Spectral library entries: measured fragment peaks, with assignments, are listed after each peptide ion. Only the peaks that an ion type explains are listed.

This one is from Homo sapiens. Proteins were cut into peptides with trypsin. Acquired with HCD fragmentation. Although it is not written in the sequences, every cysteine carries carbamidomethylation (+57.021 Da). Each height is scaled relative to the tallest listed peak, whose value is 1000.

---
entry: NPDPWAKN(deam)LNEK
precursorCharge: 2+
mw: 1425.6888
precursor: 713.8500
data:
  - [1100.573, 1000, "y9"]
  - [550.790, 840, "y9^2+"]
  - [212.103, 590, "b2"]
  - [618.309, 387, "y5"]
  - [656.829, 385, "y11^2+"]
  - [195.076, 373, "b2-NH3"]
  - [705.339, 371, "parent-NH3^2+"]
  - [310.103, 347, "b3-NH3"]
  - [503.282, 296, "y4"]
  - [327.130, 276, "b3"]
  - [129.102, 246, "y1-H2O"]
  - [817.441, 236, "y7"]
  - [147.113, 193, "y1"]
  - [608.303, 173, "y10^2+"]
  - [746.404, 170, "y6"]
  - [213.087, 153, "int PD"]
  - [1003.519, 142, "y8"]
  - [390.198, 137, "y3"]
  - [284.139, 127, "int PW"]
  - [1215.601, 114, "y10"]
  - [159.092, 107, "Imm-W"]
  - [256.144, 100, "int PW-CO"]
  - [276.155, 99, "y2"]
  - [598.298, 98, "int PWAKN(deam)"]
  - [184.108, 98, "a2"]
  - [704.844, 97, "parent-H2O^2+"]
  - [130.086, 92, "y1-NH3"]
  - [647.826, 81, "y11-H2O^2+"]
  - [258.145, 78, "y2-H2O"]
  - [1083.556, 75, "y9-NH3"]
  - [483.271, 73, "int PWAK"]
  - [1082.565, 71, "y9-H2O"]
Confidence: very high, 99%

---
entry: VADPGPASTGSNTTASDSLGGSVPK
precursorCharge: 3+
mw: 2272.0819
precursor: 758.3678
data:
  - [244.165, 1000, "y2"]
  - [946.480, 829, "y10"]
  - [544.309, 817, "y6"]
  - [1017.523, 614, "y11"]
  - [286.139, 591, "b3"]
  - [744.424, 355, "y8"]
  - [859.461, 343, "y9"]
  - [695.333, 308, "b8"]
  - [1118.574, 284, "y12"]
  - [323.172, 242, "int PGPA"]
  - [657.391, 231, "y7"]
  - [171.113, 224, "b2"]
  - [608.297, 210, "b7"]
  - [226.155, 179, "y2-H2O"]
  - [1327.607, 106, "b15"]
  - [440.214, 105, "b5"]
Confidence: very high, 99%

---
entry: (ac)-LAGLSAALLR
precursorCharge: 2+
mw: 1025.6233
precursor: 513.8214
data:
  - [800.499, 1000, "y8"]
  - [128.107, 758, "a1"]
  - [630.394, 717, "y6"]
  - [871.537, 519, "y9"]
  - [199.144, 398, "a2"]
  - [284.161, 359, "b3"]
  - [227.139, 219, "b2"]
  - [543.363, 165, "y5"]
  - [743.476, 133, "y7"]
  - [209.128, 113, "b2-H2O"]
  - [175.119, 93, "y1"]
  - [472.325, 92, "y4"]
  - [369.250, 51, "a4"]
  - [266.152, 47, "b3-H2O"]
  - [397.248, 39, "b4"]
  - [201.125, 29, "int LS"]
Confidence: very high, 99%

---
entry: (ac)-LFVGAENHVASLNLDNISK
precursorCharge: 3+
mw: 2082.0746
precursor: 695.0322
data:
  - [275.175, 1000, "a2"]
  - [128.107, 822, "a1"]
  - [841.427, 772, "y16^2+"]
  - [890.962, 721, "y17^2+"]
  - [303.170, 559, "b2"]
  - [1074.578, 409, "y10"]
  - [234.145, 256, "y2"]
  - [964.494, 226, "y18^2+"]
  - [1173.632, 142, "y11"]
  - [120.080, 122, "Imm-F"]
  - [882.451, 121, "y17-NH3^2+"]
  - [832.922, 117, "y16-NH3^2+"]
  - [803.428, 116, "y7"]
  - [461.274, 105, "y4"]
  - [777.400, 99, "y14^2+"]
  - [1003.547, 97, "y9"]
  - [110.071, 95, "Imm-H"]
  - [129.102, 93, "y1-H2O"]
  - [228.134, 88, "int LN"]
  - [832.425, 79, "y16-H2O^2+"]
  - [285.160, 79, "b2-H2O"]
  - [402.238, 68, "b3"]
  - [147.113, 64, "y1"]
  - [916.523, 62, "y8"]
  - [689.385, 62, "y6"]
  - [576.297, 60, "y5"]
  - [655.849, 57, "y12^2+"]
Confidence: very high, 99%

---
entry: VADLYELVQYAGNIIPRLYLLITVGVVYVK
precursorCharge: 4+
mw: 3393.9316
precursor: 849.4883
data:
  - [664.405, 1000, "y6"]
  - [864.521, 783, "y8"]
  - [136.076, 437, "Imm-Y"]
  - [1065.666, 425, "y19^2+"]
  - [763.475, 420, "y7"]
  - [1183.215, 344, "y21^2+ isotope"]
  - [286.141, 335, "b3"]
  - [804.414, 311, "b7"]
  - [756.478, 289, "int PRLYLL"]
  - [409.245, 289, "y3"]
  - [977.606, 275, "y9"]
  - [903.486, 269, "b8"]
  - [643.397, 251, "int PRLYL"]
  - [867.048, 248, "y15^2+"]
  - [1101.184, 237, "y20^2+"]
  - [1031.546, 212, "b9"]
  - [923.593, 191, "y16^2+"]
  - [691.332, 176, "b6"]
  - [508.315, 174, "y4"]
  - [607.384, 164, "y5"]
  - [1182.714, 160, "y21^2+"]
  - [171.113, 153, "b2"]
  - [371.231, 143, "a4"]
  - [562.290, 136, "b5"]
  - [399.225, 131, "b4"]
  - [147.113, 129, "y1"]
  - [1194.609, 124, "b10"]
  - [246.182, 124, "y2"]
  - [980.129, 111, "y17^2+"]
Confidence: very high, 99%